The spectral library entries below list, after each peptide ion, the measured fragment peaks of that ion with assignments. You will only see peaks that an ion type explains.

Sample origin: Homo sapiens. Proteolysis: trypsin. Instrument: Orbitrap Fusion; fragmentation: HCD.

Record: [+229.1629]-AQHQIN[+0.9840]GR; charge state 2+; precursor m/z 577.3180
110.071 2 immonium H
112.087 2 immonium R-NH3
157.108 1 y1-H2O
158.092 3 y1-NH3
175.119 8 y1
215.113 2 y2-NH3
230.170 9 tag ion
232.140 100 y2
266.124 2 int(QH)
273.213 3 a1
301.207 9 b1
329.157 3 y3-H2O
330.140 4 y3-NH3
347.167 25 y3
347.695 13 b4++
401.270 3 a2
404.236 2 b5++
429.265 11 b2
460.251 3 y4
461.751 3 b6++
490.262 1 b7++
494.235 1 int(HQIN[+0.9840])
538.332 3 a3
566.325 13 b3
568.312 10 precursor-H2O++
568.807 12 precursor-NH3++
588.311 2 y5
666.391 4 a4
694.384 26 b4
725.370 4 y6
779.473 2 a5
807.468 14 b5
836.400 1 y7-NH3
853.430 6 y7
905.463 3 b6-NH3
922.495 65 b6
951.519 1 a7
979.516 5 b7
Est. probability: 99%

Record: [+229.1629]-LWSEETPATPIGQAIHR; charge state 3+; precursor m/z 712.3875
101.071 7 immonium Q
102.055 7 immonium E
110.071 3 immonium H
175.119 12 y1
230.170 8 tag ion
252.134 5 int(TPA-H2O)
257.124 13 int(GQA)
270.145 16 int(TPA)
312.177 4 y2
343.254 8 b1
425.262 4 y3
446.262 19 y8++
487.781 4 y9-H2O++
496.300 6 y4
496.785 7 y9++
529.333 10 b2
571.823 4 y11-H2O++
580.830 4 y11++
598.355 3 b3-H2O
616.365 10 b3
624.358 5 y5
681.380 43 y6
717.414 6 a4
727.398 3 b4-H2O
745.409 26 b4
794.465 18 y7
846.455 4 a5
874.449 54 b5
891.516 100 y8
947.505 10 a6
957.488 16 b6-H2O
975.499 66 b6
992.565 13 y9
1063.603 9 y10
1142.637 4 y11-H2O
1143.587 12 b8
1160.654 20 y11
1226.627 5 b9-H2O
1244.640 9 b9
Est. probability: 99%

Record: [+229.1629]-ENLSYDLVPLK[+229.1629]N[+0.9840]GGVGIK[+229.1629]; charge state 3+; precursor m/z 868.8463
136.075 20 immonium Y
230.170 60 tag ion
359.212 12 b1
376.275 46 y1
473.255 9 b2
489.360 6 y2
546.379 12 y3
586.342 16 b3
673.372 10 b4
721.461 76 y10++
759.493 100 y6
770.999 6 y11++
827.534 15 y12++
836.441 8 b5
857.496 5 y7-NH3
862.836 13 precursor-H2O+++
866.008 28 b11++
874.521 37 y7
885.052 7 y13++
915.015 5 b12-NH3++
923.522 89 b12++
951.462 55 b6
1058.593 6 b16++
1064.544 35 b7
1115.136 6 b17++
1163.614 50 b8
1441.911 24 y10
Est. probability: 99%